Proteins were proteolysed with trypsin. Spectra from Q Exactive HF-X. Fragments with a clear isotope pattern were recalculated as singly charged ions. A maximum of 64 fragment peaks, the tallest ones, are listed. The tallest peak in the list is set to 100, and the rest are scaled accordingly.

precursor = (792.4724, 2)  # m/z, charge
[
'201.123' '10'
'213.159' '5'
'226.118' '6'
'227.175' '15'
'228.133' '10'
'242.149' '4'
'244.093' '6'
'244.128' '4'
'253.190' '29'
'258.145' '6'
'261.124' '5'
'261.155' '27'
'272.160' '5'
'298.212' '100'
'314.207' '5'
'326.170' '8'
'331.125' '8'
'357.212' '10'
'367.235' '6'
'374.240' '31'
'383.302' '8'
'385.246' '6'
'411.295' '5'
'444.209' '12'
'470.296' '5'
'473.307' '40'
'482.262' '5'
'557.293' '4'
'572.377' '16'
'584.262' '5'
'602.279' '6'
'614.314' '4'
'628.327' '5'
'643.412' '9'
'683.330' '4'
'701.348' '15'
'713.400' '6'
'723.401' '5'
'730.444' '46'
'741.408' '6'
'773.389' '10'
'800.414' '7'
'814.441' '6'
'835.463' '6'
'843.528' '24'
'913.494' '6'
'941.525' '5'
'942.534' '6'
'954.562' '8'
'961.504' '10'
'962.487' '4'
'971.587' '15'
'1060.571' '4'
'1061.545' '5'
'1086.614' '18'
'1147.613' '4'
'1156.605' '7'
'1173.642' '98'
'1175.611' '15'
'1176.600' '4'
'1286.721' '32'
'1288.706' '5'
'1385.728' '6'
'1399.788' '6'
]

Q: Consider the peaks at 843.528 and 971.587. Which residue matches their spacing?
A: Delta = 128.059; match: glutamine (Q) (residue mass 128.059).

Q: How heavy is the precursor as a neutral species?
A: The value is 1582.930 Da, the product of (m/z − 1.00728) and 2.

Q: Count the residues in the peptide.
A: Peptide length = 15 residues.

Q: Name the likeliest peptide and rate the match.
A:
- IALLSDQISAVVLNK (confidence 98%)

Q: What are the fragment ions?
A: y2+ 261.16, y3+ 374.24, y4+ 473.31, y5+ 572.38, y6+ 643.41, y7+ 730.44, y8+ 843.53, y9+ 971.59, y10+ 1086.61, y11+ 1173.64, y12+ 1286.72, b3+ 298.21, b4+ 411.30, b7+ 741.41, b9+ 941.53, y2-NH3+ 244.13, y3-NH3+ 357.21, y9-NH3+ 954.56, b7-H2O+ 723.40, a4+ 383.30, int(LS) 201.12, int(VL) 213.16, int(LL) 227.18, int(LN) 228.13, int(QI) 242.15, int(DQ) 244.09, int(SAV) 258.15, int(ISA) 272.16, int(LLS) 314.21, int(SDQ) 331.13, int(ALLS) 385.25, int(LSDQ) 444.21, b9+ isotope 942.53

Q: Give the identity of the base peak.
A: m/z 298.212: b3+, the first 3 residues (IAL), charge 1+.

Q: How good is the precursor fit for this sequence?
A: m/z (calc) = 792.4720; error = +0.5 ppm.